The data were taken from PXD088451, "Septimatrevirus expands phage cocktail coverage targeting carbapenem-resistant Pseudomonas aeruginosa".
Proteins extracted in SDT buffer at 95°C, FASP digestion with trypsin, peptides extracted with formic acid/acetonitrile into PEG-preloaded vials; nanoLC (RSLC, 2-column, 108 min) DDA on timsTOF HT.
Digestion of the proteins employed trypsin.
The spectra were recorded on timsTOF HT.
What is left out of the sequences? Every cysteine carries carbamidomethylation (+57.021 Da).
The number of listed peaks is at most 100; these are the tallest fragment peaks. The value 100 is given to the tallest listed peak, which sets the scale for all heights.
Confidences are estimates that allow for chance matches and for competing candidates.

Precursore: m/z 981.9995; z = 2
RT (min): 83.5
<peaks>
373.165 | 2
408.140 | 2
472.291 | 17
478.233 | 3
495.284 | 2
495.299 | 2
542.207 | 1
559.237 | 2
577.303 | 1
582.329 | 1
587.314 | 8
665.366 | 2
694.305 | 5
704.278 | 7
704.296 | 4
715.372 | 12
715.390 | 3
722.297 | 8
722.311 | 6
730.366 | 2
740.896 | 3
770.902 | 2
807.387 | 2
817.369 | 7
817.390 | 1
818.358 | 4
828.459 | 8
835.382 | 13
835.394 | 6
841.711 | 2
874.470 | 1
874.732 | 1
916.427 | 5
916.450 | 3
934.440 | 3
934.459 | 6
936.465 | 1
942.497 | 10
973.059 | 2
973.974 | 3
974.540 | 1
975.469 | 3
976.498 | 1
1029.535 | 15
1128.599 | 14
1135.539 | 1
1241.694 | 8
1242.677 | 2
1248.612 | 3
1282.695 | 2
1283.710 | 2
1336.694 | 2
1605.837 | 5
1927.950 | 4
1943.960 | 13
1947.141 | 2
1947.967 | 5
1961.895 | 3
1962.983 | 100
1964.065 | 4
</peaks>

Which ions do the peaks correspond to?
| m/z | ion |
|---|---|
| 472.291 | y4 |
| 587.314 | y5 |
| 715.372 | y6 |
| 828.459 | y7 |
| 942.497 | y8 |
| 1029.535 | y9 |
| 1128.599 | y10 |
| 1241.694 | y11 |
| 1605.837 | y14 |
| 559.237 | b5 |
| 722.297 | b6 |
| 835.382 | b7 |
| 934.459 | b8 |
| 1135.539 | b10 |
| 1248.612 | b11 |
| 542.207 | b5-NH3 |
| 704.296 | b6-H2O |
| 817.369 | b7-H2O |
| 818.358 | b7-NH3 |
| 916.450 | b8-H2O |
| 694.305 | a6 |
| 807.387 | a7 |
| 1962.983 | parent |
| 478.233 | internal LSNY |

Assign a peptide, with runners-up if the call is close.
EDLSNYIVSNIQDPLSR
How sure: 99%

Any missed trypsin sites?
No site was missed.

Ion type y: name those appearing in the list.
y4, y5, y6, y7, y8, y9, y10, y11 and y14.

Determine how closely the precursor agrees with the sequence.
The expected m/z is 981.9920, making the error +7.6 ppm.

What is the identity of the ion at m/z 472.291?
The m/z 472.291 peak is y4, meaning the last 4 residues (PLSR), charge 1+.